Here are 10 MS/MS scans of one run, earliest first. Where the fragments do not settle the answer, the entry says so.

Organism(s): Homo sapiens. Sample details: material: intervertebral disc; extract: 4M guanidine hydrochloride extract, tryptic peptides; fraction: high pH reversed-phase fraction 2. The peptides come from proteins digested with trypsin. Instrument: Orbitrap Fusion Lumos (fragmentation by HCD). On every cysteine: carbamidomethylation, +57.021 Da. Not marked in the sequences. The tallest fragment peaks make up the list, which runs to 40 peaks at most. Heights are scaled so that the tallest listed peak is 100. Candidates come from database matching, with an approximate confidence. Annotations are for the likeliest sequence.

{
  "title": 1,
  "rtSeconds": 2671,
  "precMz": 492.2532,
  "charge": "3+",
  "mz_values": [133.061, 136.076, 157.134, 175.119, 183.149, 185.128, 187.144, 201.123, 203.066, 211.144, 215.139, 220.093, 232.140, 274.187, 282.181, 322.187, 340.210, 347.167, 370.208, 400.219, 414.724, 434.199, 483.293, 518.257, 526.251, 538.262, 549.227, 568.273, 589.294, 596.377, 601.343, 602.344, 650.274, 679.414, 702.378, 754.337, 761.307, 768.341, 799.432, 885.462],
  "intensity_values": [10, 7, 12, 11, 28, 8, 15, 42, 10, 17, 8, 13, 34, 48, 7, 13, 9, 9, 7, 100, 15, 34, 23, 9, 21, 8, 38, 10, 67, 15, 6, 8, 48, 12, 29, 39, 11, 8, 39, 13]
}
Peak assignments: {"175.119": "y1", "232.140": "y2", "340.210": "b6-18(2+)", "347.167": "y3", "370.208": "b3", "434.199": "y4", "483.293": "b4", "549.227": "y5", "596.377": "b5", "650.274": "y6", "679.414": "b6-18", "761.307": "y7-17"}
Match: [+43.0058]-TPKLLTQTDSDGR
ID confidence: 60%
Also possible: TPK[+43.0058]LLTQTDSDGR [20%]; something else [20%]
Localization is not certain.

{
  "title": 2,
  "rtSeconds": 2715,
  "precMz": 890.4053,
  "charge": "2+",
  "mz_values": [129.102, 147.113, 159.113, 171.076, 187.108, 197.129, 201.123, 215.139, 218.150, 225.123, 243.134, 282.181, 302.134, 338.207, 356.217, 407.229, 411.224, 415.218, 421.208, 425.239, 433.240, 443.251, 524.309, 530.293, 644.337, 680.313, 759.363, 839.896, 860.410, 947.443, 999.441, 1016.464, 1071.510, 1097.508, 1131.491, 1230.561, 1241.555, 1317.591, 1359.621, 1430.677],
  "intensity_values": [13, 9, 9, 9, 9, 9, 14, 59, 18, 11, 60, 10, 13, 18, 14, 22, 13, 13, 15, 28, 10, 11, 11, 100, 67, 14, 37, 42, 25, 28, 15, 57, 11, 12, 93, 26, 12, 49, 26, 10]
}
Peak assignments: {"129.102": "y1-18", "147.113": "y1", "201.123": "y2-17", "218.150": "y2", "421.208": "b3", "680.313": "y13(2+)", "1359.621": "y13"}
Match: YKEPCGGLEDAVNEAK
ID confidence: 45%
Also possible: something else [55%]

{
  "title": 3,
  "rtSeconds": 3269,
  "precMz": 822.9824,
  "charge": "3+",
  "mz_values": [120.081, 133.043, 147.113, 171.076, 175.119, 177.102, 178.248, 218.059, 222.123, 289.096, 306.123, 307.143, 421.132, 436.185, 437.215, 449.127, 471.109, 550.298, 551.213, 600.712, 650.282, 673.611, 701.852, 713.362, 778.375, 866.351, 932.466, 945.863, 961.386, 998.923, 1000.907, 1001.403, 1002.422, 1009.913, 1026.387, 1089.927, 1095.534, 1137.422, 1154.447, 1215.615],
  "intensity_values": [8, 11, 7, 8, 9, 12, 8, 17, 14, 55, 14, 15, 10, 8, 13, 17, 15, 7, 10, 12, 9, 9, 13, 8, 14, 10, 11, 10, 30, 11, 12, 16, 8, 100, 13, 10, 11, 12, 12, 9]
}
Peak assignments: no ion series assigned
Match: no peptide assigned

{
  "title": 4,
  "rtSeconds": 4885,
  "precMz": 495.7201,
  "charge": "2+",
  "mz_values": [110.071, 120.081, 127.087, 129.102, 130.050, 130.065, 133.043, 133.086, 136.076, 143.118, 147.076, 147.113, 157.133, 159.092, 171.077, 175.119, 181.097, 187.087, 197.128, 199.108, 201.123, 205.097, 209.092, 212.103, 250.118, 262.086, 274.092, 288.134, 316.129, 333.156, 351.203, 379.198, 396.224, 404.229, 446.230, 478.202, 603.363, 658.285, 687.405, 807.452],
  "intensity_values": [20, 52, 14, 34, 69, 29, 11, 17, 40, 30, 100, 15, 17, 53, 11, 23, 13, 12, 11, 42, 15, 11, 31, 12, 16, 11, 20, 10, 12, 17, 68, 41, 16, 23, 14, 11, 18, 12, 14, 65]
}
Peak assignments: {"130.050": "y1-17", "133.043": "Imm-C(cam)", "147.076": "y1", "159.092": "Imm-W", "199.108": "a2", "209.092": "b2-18", "316.129": "y2-17", "333.156": "y2", "379.198": "b4-18", "658.285": "b6"}
Match: EPGLCTWQ
ID confidence: 30%
Also possible: something else [70%]

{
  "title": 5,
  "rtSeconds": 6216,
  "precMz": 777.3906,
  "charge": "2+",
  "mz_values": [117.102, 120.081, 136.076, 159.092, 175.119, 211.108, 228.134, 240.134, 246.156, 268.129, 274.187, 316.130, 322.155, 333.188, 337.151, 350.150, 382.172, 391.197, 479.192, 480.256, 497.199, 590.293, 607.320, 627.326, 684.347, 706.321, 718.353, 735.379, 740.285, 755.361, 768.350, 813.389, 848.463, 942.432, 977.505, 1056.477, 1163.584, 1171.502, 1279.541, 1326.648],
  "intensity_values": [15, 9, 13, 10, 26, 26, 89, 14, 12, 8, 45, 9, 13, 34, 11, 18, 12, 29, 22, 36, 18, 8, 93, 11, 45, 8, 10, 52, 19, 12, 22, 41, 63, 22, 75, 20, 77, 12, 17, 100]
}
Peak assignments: {"120.081": "Imm-F", "136.076": "Imm-Y", "159.092": "Imm-W", "175.119": "y1", "211.108": "b2-17", "228.134": "b2", "316.130": "internal-WE", "322.155": "internal-YW-28", "350.150": "internal-YW", "391.197": "b3", "479.192": "internal-YWE", "480.256": "y8-18(2+)", "590.293": "y5-17", "607.320": "y5", "706.321": "b5", "718.353": "y6-17", "735.379": "y6", "848.463": "y7", "977.505": "y8", "1163.584": "y9", "1326.648": "y10"}
Match: VQYWEIQPSTFR
ID confidence: 99%
PTMs: none | Share of listed intensity explained: 67% | Bond coverage: 7 of 11 | Residues whose order the peaks leave open: V1-Q2, P8-F11

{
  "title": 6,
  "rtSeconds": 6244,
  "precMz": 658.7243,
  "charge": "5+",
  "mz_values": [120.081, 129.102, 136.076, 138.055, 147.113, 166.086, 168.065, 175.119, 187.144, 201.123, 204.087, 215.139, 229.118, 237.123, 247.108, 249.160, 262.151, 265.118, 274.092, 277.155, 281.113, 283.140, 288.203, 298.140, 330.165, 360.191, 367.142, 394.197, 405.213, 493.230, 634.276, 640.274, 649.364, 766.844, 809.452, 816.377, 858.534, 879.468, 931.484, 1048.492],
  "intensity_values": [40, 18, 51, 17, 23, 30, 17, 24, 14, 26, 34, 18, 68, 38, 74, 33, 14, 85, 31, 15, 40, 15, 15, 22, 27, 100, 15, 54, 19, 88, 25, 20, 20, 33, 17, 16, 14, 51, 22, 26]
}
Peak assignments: {"120.081": "Imm-F", "129.102": "y1-18", "136.076": "Imm-Y", "147.113": "y1", "249.160": "a2", "277.155": "b2", "405.213": "b3", "766.844": "y14(2+)", "816.377": "y15(2+)", "879.468": "y8", "1048.492": "b28(3+)"}
Match: YIQVVYLHNNN[+0.9840]ISVVGSSDFCPPGHN[+0.9840]TKK
ID confidence: 20%
Also possible: YIQVVYLHNN[+0.9840]NISVVGSSDFCPPGHN[+0.9840]TKK [20%]; YIQVVYLHN[+0.9840]NNISVVGSSDFCPPGHN[+0.9840]TKK [20%]; something else [40%]
Localization is not certain.

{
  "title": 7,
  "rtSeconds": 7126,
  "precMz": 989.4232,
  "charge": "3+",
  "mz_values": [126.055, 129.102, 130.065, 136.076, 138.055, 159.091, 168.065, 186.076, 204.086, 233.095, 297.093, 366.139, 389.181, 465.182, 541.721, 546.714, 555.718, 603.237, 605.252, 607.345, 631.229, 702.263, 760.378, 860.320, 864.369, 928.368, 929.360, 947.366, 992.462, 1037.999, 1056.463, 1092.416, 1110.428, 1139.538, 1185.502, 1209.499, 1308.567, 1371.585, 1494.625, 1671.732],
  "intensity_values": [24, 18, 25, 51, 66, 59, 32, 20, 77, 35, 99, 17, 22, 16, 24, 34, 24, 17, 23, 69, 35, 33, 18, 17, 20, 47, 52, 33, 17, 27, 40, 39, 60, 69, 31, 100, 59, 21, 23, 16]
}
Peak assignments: {"136.076": "Imm-Y", "159.091": "Imm-W", "233.095": "y2-64", "297.093": "y2", "389.181": "internal-PYQ", "465.182": "b9-18(2+)", "546.714": "b10-18(2+)", "555.718": "b10(2+)", "603.237": "a5", "605.252": "b11(2+)", "631.229": "b5", "702.263": "b6", "864.369": "y7-64", "928.368": "y7", "929.360": "b9-18", "947.366": "b9", "992.462": "y8-64", "1056.463": "y8", "1092.416": "b10-18", "1110.428": "b10", "1185.502": "y9", "1209.499": "b11", "1308.567": "b12", "1371.585": "y10", "1494.625": "b14"}
Match: CFDHAAGTSYVVGETWEKPYQGWMM[+15.9949]
ID confidence: 60%
Also possible: CFDHAAGTSYVVGETWEKPYQGWM[+15.9949]M [40%]
Localization is not certain.

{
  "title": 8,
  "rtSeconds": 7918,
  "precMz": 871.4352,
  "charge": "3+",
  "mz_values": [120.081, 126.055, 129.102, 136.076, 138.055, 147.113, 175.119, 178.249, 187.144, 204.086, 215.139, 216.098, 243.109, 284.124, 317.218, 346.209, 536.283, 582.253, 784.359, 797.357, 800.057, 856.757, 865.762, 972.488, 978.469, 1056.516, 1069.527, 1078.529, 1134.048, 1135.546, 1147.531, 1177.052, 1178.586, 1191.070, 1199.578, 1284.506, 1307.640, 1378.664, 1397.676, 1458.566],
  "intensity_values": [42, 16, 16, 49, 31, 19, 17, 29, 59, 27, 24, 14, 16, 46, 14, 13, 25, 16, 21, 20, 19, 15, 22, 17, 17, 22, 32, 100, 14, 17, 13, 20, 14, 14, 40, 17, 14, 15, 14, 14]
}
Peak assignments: no ion series assigned
Match: unknown

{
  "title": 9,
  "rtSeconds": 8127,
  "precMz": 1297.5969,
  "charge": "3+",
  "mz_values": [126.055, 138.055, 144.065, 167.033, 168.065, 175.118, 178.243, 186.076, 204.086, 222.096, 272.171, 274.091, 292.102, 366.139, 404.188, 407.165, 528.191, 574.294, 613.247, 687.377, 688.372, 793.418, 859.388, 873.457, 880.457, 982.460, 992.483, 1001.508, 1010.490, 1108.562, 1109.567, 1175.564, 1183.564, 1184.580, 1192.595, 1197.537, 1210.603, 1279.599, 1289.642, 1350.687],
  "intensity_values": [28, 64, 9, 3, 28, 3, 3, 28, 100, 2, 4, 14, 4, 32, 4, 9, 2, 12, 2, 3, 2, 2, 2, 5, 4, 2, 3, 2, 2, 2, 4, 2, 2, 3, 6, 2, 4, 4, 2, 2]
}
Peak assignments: {"175.118": "y1", "404.188": "y3", "574.294": "y5", "687.377": "y6", "873.457": "y7", "992.483": "b9-18", "1001.508": "y8", "1010.490": "b9", "1109.567": "b10", "1192.595": "b11-18", "1210.603": "b11", "1279.599": "y10", "1289.642": "b12-18"}
Match: EQQSHLSSIVTPEEQEFVNN[+0.9840]N[+0.9840]AQDYQWIGLNDR
ID confidence: 15%
Also possible: EQQSHLSSIVTPEEQEFVN[+0.9840]NN[+0.9840]AQDYQWIGLNDR [10%]; EQQSHLSSIVTPEEQEFVN[+0.9840]N[+0.9840]NAQDYQWIGLNDR [10%]; EQQSHLSSIVTPEEQEFVNNNAQ[+0.9840]DYQWIGLNDR with an M+1 precursor [10%]; something else [55%]

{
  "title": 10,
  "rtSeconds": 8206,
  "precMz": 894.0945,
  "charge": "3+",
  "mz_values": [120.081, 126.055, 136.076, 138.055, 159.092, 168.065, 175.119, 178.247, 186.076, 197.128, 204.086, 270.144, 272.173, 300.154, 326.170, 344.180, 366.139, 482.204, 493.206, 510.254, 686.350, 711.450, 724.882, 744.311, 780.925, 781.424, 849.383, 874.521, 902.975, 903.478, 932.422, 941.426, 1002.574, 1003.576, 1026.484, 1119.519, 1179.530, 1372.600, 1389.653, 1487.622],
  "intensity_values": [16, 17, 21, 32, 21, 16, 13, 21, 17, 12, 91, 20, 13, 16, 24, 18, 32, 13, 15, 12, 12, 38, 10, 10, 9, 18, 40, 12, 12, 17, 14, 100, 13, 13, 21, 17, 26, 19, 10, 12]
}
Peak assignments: {"120.081": "Imm-F", "159.092": "Imm-W", "197.128": "b2-18", "326.170": "b3-18", "344.180": "b3", "493.206": "y4", "510.254": "internal-PSPID", "686.350": "b6", "744.311": "y12(2+)", "781.424": "b7-18", "849.383": "y14(2+)", "932.422": "y16-18(2+)", "941.426": "y16(2+)", "1026.484": "y18(2+)", "1119.519": "y19(2+)", "1372.600": "y11", "1487.622": "y12"}
Match: ITEVWGIPSPIDTVFTRCN[+0.9840]CEGK
ID confidence: 85%
Also possible: something else [15%]
PTMs: deamidation on N19 | Share of listed intensity explained: 44% | Bond coverage: 9 of 22 | Residues whose order the peaks leave open: I1-E3, P8-S9, P10-I11, T13-N19, C20-K23